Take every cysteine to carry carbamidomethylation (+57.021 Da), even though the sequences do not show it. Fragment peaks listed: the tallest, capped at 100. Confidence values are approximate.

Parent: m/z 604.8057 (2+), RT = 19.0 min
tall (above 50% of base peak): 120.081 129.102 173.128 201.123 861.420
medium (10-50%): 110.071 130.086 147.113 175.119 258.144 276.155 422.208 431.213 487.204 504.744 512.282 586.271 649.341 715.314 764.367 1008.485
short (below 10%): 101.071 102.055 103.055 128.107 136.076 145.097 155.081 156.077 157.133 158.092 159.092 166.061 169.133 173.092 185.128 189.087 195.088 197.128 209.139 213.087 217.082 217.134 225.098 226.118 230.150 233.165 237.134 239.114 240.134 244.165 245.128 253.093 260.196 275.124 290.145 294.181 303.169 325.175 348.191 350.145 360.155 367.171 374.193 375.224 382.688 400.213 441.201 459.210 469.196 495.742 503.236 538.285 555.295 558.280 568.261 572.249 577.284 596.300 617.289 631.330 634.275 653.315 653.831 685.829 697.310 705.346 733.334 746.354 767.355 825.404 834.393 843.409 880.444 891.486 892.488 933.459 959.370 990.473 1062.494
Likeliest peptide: SLFPDHHVEK
Confidence in the match: 0.99
Modifications: none; Molecular formula: C55H81N15O16; Precursor mass error: -1.4 ppm; Share of listed intensity explained: 80%
What each peak is:
mz,ion
102.055,Imm-E
110.071,Imm-H
120.081,Imm-F
129.102,y1-H2O
130.086,y1-NH3
147.113,y1
173.128,a2
201.123,b2
209.139,internal HV-CO
213.087,internal PD
217.134,internal FP-CO
225.098,internal DH-CO
237.134,internal HV
245.128,internal FP
253.093,internal DH
258.144,y2-H2O
275.124,internal HH
276.155,y2
325.175,y5 2+
348.191,b3
350.145,internal PDH
360.155,internal FPD
374.193,internal HHV
375.224,y3
382.688,y6 2+
422.208,y7-H2O 2+
431.213,y7 2+
487.204,internal PDHH
495.742,y8-H2O 2+
503.236,internal HHVE
504.744,y8 2+
512.282,y4
586.271,internal PDHHV
631.330,y5-H2O
649.341,y5
715.314,internal PDHHVE
746.354,y6-H2O
764.367,y6
834.393,b7
843.409,y7-H2O
861.420,y7
933.459,b8
990.473,y8-H2O
1008.485,y8
1062.494,b9

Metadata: The protease here was trypsin. Acquisition instrument: Q Exactive HF-X.